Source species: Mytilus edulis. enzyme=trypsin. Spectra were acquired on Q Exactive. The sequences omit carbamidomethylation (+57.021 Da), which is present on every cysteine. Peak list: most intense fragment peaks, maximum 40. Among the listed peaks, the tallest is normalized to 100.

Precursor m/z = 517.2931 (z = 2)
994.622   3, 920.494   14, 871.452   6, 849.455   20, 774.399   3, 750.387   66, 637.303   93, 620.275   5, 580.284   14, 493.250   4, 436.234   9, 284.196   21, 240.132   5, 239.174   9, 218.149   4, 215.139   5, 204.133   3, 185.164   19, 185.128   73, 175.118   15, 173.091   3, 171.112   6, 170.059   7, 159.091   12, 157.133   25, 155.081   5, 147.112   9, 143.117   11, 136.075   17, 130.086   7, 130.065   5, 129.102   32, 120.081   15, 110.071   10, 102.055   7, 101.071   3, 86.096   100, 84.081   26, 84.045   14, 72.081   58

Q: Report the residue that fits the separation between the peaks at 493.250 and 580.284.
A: Measured gap 87.034 versus residue mass 87.032: a match to serine (S).

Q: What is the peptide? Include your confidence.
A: IAVIGSGGGFR [high, 99%]

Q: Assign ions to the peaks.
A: imm L/I at 86.096, y_7 at 637.303, b_2 at 185.128, y_8 at 750.387, imm V at 72.081, a_2 at 157.133, b_3 at 284.196, y_9 at 849.455, y_1 at 175.118, imm F at 120.081, y_6 at 580.284, y_10 at 920.494, int. AV-CO at 143.117, int. AV at 171.112, y_7-NH3 at 620.275, y_5 at 493.250

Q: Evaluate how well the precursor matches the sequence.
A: theoretical_mz=517.2931; error=0.0 ppm.

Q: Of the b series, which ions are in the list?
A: b2 and b3.